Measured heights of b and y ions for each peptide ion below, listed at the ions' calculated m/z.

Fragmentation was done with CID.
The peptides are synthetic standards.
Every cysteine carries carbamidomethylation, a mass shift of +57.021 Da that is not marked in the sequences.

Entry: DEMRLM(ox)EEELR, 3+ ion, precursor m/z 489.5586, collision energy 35
(175.119,4) y_1
(245.077,19) b_2
(266.613,2) b_4^2
(288.203,7) y_2
(323.155,1) b_5^2
(338.169,2) y_5^2
(376.117,4) b_3
(396.673,12) b_6^2
(411.687,4) y_6^2
(417.246,9) y_3
(461.194,8) b_7^2
(525.715,4) b_8^2
(532.218,6) b_4
(546.288,22) y_4
(590.236,4) b_9^2
(611.800,100) y_9^2
(645.302,3) b_5
(646.779,2) b_10^2
(675.331,16) y_5
(676.321,8) y_10^2
(792.338,2) b_6
(822.366,2) y_6
(935.450,2) y_7

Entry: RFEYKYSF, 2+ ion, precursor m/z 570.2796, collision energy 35
(166.086,7) y_1
(253.118,35) y_2
(304.177,4) b_2
(362.692,2) b_5^2
(416.182,12) y_3
(433.219,35) b_3
(444.224,54) b_6^2
(487.740,78) b_7^2
(492.229,2) y_7^2
(544.277,7) y_4
(596.283,25) b_4
(707.340,22) y_5
(724.378,100) b_5
(887.441,52) b_6
(974.473,4) b_7
(983.451,3) y_7

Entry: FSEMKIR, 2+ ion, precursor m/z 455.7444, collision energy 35
(175.119,13) y_1
(235.108,21) b_2
(274.173,5) y_4^2
(288.203,22) y_2
(338.694,18) y_5^2
(364.150,17) b_3
(382.210,100) y_6^2
(416.298,34) y_3
(495.191,5) b_4
(547.338,68) y_4
(623.286,3) b_5
(676.381,80) y_5
(736.370,11) b_6
(763.413,29) y_6

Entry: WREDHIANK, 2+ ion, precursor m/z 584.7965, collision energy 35
(261.156,27) y_2
(332.193,36) y_3
(343.188,9) b_2
(349.185,5) y_6^2
(362.662,9) b_5^2
(419.204,23) b_6^2
(445.277,14) y_4
(454.722,45) b_7^2
(472.230,14) b_3
(491.757,9) y_8^2
(511.744,100) b_8^2
(697.363,9) y_6
(724.316,32) b_5
(826.405,5) y_7
(837.400,64) b_6
(908.437,68) b_7
(1022.480,23) b_8

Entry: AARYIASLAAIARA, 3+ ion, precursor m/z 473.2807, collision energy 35
(215.642,1) y_4^2
(246.156,8) y_2
(251.161,2) y_5^2
(286.679,5) y_6^2
(299.183,1) b_3
(317.193,20) y_3
(343.221,4) y_7^2
(367.203,3) b_7^2
(386.737,3) y_8^2
(422.256,9) y_9^2
(423.745,31) b_8^2
(430.277,32) y_4
(459.264,52) b_9^2
(462.246,3) b_4
(494.782,35) b_10^2
(501.314,34) y_5
(551.324,17) b_11^2
(560.330,1) y_11^2
(572.352,20) y_6
(575.330,2) b_5
(586.843,18) b_12^2
(646.367,3) b_6
(664.893,100) b_13^2
(673.899,1) y_13^2
(685.436,2) y_7
(733.399,3) b_7
(846.483,5) b_8
(917.520,2) b_9
(988.557,2) b_10

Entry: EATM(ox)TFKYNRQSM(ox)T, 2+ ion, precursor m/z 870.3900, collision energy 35
(638.293,11) y_5
(693.827,22) b_11^2
(697.286,11) b_6
(719.826,22) y_11^2
(737.343,11) b_12^2
(752.336,44) y_6
(770.350,22) y_12^2
(810.861,22) b_13^2
(825.381,11) b_7
(915.399,100) y_7
(988.444,11) b_8
(1043.494,56) y_8
(1190.562,33) y_9
(1291.610,22) y_10

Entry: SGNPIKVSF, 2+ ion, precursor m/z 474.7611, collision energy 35
(145.061,2) b_2
(166.086,16) y_1
(253.118,22) y_2
(259.104,17) b_3
(345.713,9) y_6^2
(352.187,10) y_3
(356.156,2) b_4
(392.222,5) b_8^2
(402.734,41) y_7^2
(431.245,2) y_8^2
(480.282,6) y_4
(593.366,5) y_5
(597.336,9) b_6
(690.419,100) y_6
(696.404,25) b_7
(783.436,30) b_8
(804.461,2) y_7

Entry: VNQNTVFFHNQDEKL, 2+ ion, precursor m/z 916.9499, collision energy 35
(260.197,1) y_2
(342.177,3) b_3
(389.239,12) y_3
(456.220,3) b_4
(504.266,7) y_4
(557.268,5) b_5
(632.325,5) y_5
(638.820,10) y_10^2
(656.336,9) b_6
(689.344,2) y_11^2
(722.834,3) b_12^2
(746.368,39) y_6
(787.355,10) b_13^2
(803.405,7) b_7
(810.394,14) y_13^2
(851.403,26) b_14^2
(867.416,20) y_14^2
(883.427,51) y_7
(950.473,4) b_8
(1030.495,54) y_8
(1087.532,26) b_9
(1177.564,100) y_9
(1201.575,12) b_10
(1276.632,27) y_10
(1329.633,15) b_11
(1377.680,16) y_11
(1444.660,49) b_12
(1491.723,12) y_12
(1573.703,22) b_13

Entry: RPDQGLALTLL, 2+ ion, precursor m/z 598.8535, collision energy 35
(245.186,11) y_2
(346.234,9) y_3
(369.188,2) b_3
(426.240,4) b_8^2
(459.318,7) y_4
(476.764,39) b_9^2
(497.247,4) b_4
(530.355,4) y_5
(533.306,100) b_10^2
(554.268,2) b_5
(667.352,7) b_6
(738.389,9) b_7
(851.473,27) b_8
(952.521,27) b_9
(1065.605,4) b_10

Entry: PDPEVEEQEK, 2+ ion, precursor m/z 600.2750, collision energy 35
(213.087,14) b_2
(404.214,1) y_3
(439.182,3) b_4
(494.235,100) y_8^2
(533.257,6) y_4
(538.251,6) b_5
(551.749,9) y_9^2
(662.299,13) y_5
(667.293,4) b_6
(761.368,13) y_6
(796.336,2) b_7
(890.410,4) y_7
(987.463,87) y_8
(1053.437,2) b_9
(1102.490,4) y_9

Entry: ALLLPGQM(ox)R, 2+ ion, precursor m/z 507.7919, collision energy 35
(185.128,4) b_2
(254.121,1) y_4^2
(298.213,29) b_3
(302.647,8) y_5^2
(359.189,14) y_6^2
(411.297,49) b_4
(415.731,17) y_7^2
(604.287,100) y_5
(717.371,15) y_6
(830.455,3) y_7